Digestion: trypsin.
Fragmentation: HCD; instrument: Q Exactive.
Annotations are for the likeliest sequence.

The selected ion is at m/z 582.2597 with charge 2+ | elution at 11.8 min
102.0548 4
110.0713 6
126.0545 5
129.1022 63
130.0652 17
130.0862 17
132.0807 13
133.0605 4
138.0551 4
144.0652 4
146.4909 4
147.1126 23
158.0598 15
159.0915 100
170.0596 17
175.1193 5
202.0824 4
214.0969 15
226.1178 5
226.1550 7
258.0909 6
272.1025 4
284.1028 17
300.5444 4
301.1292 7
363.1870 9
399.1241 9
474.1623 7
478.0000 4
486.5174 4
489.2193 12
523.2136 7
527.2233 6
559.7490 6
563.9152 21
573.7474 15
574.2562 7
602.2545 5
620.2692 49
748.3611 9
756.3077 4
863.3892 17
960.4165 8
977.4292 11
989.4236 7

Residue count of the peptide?
Residues: 9.

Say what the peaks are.
129.1022 [y1-H2O], 130.0862 [y1-NH3], 147.1126 [y1], 159.0915 [W immonium], 226.1550 [int(KP)], 258.0909 [int(PC(+57.02))], 284.1028 [b2-NH3], 301.1292 [b2], 363.1870 [y3], 399.1241 [b3-NH3], 474.1623 [int(PC(+57.02)SQ(+0.98))], 489.2193 [y8^2+], 523.2136 [y4], 527.2233 [b4-NH3], 573.7474 [precursor-NH3^2+], 602.2545 [y5-H2O], 620.2692 [y5], 748.3611 [y6], 863.3892 [y7], 960.4165 [y8-NH3], 977.4292 [y8]

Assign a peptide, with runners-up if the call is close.
WNDKPC(+57.02)SQ(+0.98)K
ID confidence: firm
Close rivals: n/a

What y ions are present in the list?
y1, y3, y4, y5, y6, y7 and y8.

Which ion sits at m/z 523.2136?
m/z 523.2136 = y4; the last 4 residues (CSQK), charge 1+.